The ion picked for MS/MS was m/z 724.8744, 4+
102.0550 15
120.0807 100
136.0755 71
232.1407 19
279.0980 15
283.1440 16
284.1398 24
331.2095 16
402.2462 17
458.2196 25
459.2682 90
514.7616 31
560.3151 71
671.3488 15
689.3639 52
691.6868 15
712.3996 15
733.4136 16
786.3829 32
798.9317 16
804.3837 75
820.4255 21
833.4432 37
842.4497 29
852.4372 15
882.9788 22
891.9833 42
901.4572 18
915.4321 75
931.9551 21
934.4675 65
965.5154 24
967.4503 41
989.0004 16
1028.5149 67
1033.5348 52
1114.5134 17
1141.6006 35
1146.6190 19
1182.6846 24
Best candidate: IAREIEKTLQPWMSVFYDETGAVGR
Estimated confidence: confident, 99%
Not ruled out: none
PTMs: none; Calculated monoisotopic mass: 2895.4589 Da; Precursor error: +3.3 ppm; Explained intensity: 62%; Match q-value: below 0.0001; Protein: glycine--tRNA ligase (Amuc_1774, B2UMN6); Precursor neutral mass: 2895.468 Da
What each peak is:
| m/z | ion |
|---|---|
| 102.0550 | immonium E |
| 120.0807 | immonium F |
| 136.0755 | immonium Y |
| 232.1407 | y2+ |
| 279.0980 | int YD |
| 284.1398 | int PW |
| 331.2095 | y3+ |
| 402.2462 | y4+ |
| 459.2682 | y5+ |
| 560.3151 | y6+ |
| 671.3488 | y7-H2O+ |
| 689.3639 | y7+ |
| 712.3996 | b6+ |
| 733.4136 | b12++ |
| 798.9317 | b13++ |
| 804.3837 | y8+ |
| 833.4432 | b14-H2O++ |
| 842.4497 | b14++ |
| 882.9788 | b15-H2O++ |
| 891.9833 | b15++ |
| 965.5154 | b16++ |
| 967.4503 | y9+ |
| 1114.5134 | y10+ |
| 1182.6846 | b10+ |
Probable second peptide in the scan: GRWDSIAELLVNMDAVEKK [z=3] - y7+ 820.4255, b8+ 915.4321, y8+ 934.4675, b9+ 1028.5149, y9+ 1033.5348, b10+ 1141.6006, y10+ 1146.6190

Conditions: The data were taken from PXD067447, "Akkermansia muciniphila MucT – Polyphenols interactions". The biological material was derived from Akkermansia muciniphila ATCC BAA-835. Recorded for this sample: strain: MucT (ATCC BAA-835); material: cells; medium: basal medium; treatment: vehicle control; time: 21 h. The digesting enzyme was trypsin. Fragment spectra were generated by HCD and measured on Orbitrap Exploris 480.